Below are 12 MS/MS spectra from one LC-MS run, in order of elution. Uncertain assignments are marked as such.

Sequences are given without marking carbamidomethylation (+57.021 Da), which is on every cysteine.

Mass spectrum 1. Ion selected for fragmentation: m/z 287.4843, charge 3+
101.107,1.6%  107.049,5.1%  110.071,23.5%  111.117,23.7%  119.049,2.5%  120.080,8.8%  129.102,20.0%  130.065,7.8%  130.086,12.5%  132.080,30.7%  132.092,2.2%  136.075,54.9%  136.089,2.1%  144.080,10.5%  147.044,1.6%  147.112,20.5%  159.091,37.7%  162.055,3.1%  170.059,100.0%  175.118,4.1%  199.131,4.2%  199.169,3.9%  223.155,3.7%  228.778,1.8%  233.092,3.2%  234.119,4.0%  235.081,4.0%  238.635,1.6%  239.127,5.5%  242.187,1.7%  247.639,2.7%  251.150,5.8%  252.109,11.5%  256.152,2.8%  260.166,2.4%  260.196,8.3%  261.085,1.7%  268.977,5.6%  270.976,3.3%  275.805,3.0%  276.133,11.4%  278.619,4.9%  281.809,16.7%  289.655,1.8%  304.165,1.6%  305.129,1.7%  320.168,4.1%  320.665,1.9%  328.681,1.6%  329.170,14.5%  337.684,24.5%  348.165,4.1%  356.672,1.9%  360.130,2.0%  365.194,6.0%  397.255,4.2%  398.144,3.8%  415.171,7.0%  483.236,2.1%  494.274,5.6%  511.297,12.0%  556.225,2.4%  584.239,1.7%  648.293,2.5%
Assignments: -
Assignment: unknown

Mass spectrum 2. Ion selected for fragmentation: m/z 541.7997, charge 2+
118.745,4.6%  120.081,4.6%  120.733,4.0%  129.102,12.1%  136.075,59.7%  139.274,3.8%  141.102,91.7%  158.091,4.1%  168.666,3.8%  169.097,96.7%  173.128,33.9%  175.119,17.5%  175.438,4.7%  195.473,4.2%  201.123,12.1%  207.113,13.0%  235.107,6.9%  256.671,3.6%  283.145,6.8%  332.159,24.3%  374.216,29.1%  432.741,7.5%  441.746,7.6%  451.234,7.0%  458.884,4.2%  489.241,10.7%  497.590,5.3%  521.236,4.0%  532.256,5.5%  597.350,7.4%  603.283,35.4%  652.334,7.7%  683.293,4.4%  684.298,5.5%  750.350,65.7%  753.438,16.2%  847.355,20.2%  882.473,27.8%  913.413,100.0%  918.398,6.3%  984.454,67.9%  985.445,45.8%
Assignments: -
Assignment: unassigned

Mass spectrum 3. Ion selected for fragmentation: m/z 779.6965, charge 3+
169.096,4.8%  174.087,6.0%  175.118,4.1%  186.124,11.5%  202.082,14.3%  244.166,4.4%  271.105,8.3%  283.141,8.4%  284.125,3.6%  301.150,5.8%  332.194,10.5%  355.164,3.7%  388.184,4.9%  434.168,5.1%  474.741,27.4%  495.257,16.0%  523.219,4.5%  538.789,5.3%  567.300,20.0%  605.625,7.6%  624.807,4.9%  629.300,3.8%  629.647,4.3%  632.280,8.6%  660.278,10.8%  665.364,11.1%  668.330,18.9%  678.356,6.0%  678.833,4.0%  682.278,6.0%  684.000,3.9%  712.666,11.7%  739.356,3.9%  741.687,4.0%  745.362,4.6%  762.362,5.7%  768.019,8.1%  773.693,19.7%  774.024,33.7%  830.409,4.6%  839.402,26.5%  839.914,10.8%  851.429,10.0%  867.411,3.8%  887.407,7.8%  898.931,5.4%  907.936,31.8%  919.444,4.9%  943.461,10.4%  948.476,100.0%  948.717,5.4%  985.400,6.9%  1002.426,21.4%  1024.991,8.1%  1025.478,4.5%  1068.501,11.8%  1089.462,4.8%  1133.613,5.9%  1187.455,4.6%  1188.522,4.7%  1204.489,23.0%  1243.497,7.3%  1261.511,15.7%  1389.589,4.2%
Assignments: -
Assignment: no peptide assigned

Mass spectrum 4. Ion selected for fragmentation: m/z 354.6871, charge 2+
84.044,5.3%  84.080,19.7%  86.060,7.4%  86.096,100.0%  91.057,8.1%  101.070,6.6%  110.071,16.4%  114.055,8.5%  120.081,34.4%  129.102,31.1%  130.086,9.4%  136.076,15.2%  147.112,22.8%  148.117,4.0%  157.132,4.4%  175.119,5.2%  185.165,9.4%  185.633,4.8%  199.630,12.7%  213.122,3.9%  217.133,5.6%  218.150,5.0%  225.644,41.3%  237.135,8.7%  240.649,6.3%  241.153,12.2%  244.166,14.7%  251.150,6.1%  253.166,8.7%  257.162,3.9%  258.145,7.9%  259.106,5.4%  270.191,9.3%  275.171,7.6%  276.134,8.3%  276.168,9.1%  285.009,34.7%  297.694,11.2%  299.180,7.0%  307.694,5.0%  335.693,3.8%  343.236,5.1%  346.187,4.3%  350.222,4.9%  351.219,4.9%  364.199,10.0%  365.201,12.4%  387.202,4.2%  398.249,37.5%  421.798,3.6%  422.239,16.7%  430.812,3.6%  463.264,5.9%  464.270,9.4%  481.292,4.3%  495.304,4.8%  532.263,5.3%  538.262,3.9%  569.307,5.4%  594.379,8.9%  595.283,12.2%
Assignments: -
Assignment: no confident match

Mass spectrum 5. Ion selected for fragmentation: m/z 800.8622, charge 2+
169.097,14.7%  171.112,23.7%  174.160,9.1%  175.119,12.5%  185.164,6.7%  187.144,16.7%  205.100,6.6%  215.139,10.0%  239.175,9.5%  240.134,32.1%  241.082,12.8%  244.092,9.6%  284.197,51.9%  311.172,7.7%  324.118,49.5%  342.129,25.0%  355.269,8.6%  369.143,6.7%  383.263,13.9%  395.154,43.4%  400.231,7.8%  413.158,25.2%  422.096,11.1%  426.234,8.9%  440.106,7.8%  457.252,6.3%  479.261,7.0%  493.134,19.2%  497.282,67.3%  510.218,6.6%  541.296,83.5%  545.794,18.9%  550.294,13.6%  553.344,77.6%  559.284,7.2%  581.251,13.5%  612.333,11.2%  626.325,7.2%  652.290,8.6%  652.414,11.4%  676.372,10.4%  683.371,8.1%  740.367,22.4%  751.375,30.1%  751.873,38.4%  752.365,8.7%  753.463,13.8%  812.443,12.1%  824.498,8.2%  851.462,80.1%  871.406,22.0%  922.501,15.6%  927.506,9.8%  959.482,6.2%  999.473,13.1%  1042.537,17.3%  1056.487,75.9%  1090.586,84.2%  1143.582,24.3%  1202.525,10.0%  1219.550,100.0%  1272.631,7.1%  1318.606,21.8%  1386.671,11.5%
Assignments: -
Assignment: unassigned
A peptide near this m/z would explain some peaks: VALVYGQMNEPPGAR [z=2] - b2 171.11; y1 175.12; b3 284.20; b4 383.26; y4 400.23; y5 497.28; y6 626.33; y7 740.37; y8 871.41; y9 999.47; y10 1056.49; y11 1219.55

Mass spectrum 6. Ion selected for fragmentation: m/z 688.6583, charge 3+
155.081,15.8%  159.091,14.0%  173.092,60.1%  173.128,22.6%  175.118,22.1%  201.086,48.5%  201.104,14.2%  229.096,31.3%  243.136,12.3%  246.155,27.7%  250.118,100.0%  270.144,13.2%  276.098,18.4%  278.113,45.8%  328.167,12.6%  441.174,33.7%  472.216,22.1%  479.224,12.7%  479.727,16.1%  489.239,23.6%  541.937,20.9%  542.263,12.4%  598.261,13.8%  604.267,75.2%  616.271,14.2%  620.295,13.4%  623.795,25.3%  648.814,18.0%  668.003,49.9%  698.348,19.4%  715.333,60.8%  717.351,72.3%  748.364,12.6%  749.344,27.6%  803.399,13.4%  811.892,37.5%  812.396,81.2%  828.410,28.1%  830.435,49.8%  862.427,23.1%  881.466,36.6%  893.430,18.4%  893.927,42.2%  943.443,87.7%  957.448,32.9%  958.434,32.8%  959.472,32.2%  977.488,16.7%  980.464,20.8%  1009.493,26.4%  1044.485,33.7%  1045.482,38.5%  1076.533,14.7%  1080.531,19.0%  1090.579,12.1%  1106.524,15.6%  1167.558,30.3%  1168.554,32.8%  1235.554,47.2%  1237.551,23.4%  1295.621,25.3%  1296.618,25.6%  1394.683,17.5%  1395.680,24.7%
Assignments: -
Assignment: not identified
A peptide near this m/z would explain some peaks: NYYPMVQSAFIEDDKSR [z=3] - y1 175.12; b2 278.11; b3 441.17; y5 620.30; y6 749.34; y7 862.43; y8 1009.49; y9 1080.53; y10 1167.56; y11 1295.62; y12 1394.68

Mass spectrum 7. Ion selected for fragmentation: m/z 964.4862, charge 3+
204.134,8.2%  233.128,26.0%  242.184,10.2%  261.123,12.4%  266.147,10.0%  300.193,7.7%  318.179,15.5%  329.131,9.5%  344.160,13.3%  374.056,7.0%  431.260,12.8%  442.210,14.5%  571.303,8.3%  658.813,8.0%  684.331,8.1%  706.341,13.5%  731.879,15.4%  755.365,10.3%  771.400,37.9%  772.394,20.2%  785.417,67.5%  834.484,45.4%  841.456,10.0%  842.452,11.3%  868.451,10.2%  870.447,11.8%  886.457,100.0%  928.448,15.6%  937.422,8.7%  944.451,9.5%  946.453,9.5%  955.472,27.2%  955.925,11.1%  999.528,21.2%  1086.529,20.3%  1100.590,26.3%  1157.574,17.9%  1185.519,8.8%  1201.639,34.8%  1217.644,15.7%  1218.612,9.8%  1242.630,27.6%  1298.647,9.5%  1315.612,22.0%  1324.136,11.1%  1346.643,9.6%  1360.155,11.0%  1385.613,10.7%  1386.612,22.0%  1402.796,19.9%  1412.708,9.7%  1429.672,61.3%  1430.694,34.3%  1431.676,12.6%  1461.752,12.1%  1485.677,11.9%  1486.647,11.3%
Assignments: -
Assignment: no peptide assigned
A peptide near this m/z would explain some peaks: IVQTYHVNMAGTNPYTTITPQEINGK [z=3] - y2 204.13; y3 318.18; y4 431.26; y7 785.42; b7 841.46; y10 1100.59; b10 1157.57; y11 1201.64; y13 1461.75

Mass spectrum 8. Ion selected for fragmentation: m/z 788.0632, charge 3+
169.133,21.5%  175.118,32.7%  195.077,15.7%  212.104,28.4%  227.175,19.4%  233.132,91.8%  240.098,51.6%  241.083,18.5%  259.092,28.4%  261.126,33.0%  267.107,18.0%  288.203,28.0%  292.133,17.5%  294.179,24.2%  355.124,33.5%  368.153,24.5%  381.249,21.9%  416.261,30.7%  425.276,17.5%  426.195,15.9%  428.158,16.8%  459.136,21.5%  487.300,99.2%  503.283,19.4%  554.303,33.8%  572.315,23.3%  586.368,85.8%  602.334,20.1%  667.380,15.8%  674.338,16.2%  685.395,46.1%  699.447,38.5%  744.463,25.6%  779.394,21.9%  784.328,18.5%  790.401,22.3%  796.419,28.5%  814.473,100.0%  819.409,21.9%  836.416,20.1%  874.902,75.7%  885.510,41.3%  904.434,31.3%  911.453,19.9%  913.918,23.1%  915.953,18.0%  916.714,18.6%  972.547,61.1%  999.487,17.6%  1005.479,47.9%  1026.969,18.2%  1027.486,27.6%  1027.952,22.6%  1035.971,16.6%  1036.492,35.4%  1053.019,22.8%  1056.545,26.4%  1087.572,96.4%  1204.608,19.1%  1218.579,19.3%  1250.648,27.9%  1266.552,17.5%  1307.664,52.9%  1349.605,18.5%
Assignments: -
Assignment: no confident match

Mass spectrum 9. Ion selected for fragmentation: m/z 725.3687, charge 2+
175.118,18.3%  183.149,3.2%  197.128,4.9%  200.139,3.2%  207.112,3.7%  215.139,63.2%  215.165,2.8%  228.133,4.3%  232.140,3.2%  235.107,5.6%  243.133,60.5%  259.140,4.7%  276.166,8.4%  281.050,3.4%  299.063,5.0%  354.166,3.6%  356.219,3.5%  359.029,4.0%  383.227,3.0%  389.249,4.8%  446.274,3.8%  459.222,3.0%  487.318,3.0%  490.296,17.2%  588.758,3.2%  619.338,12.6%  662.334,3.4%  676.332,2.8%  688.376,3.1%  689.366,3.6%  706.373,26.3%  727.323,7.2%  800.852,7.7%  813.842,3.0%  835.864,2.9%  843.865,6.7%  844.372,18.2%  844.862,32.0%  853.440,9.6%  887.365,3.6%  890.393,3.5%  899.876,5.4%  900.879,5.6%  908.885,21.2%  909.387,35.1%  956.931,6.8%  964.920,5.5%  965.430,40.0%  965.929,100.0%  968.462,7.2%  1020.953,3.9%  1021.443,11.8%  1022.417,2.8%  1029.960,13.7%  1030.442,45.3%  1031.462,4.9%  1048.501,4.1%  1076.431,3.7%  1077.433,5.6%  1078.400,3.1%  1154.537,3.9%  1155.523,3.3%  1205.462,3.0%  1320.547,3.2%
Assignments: -
Assignment: not identified

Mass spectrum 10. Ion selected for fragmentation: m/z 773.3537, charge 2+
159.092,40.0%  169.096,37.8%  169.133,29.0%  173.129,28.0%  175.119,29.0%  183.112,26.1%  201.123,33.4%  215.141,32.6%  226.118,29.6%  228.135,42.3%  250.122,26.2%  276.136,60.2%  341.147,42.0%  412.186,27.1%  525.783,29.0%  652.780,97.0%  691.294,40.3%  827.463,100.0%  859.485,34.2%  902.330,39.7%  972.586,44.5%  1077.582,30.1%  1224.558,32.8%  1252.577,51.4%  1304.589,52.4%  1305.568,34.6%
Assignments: -
Assignment: unknown

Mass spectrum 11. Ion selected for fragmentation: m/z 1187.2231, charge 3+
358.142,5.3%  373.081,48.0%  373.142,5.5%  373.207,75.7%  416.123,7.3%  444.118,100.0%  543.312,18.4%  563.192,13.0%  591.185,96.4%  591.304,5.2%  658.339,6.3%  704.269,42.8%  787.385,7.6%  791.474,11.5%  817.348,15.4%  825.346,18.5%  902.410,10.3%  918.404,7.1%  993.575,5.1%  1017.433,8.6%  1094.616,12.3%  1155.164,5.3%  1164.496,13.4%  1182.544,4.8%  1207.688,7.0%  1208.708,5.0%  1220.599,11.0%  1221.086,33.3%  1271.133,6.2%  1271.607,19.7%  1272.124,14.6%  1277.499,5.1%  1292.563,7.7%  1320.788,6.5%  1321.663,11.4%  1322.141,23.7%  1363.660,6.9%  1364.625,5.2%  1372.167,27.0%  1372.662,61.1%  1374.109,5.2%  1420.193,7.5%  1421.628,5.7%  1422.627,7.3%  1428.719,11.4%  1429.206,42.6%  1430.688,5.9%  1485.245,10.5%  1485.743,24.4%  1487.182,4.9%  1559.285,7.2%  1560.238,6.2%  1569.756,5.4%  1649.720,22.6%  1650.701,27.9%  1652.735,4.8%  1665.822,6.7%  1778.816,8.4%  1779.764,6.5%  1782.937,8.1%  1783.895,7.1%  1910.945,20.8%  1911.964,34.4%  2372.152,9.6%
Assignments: -
Assignment: unknown

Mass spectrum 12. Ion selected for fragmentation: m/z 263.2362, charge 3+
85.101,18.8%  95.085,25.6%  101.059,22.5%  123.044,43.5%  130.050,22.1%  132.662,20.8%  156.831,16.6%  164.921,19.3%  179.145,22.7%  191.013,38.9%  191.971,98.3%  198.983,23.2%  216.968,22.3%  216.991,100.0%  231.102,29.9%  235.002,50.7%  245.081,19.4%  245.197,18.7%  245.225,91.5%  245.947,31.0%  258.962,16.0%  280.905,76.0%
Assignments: -
Assignment: unassigned

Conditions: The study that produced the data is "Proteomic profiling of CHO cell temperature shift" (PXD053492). Species sampled: Cricetulus griseus. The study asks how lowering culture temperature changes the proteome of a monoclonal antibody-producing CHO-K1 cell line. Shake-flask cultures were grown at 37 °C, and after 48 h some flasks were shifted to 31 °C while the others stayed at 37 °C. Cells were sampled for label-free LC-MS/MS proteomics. The digestion used trypsin. Acquired on Orbitrap Eclipse with HCD.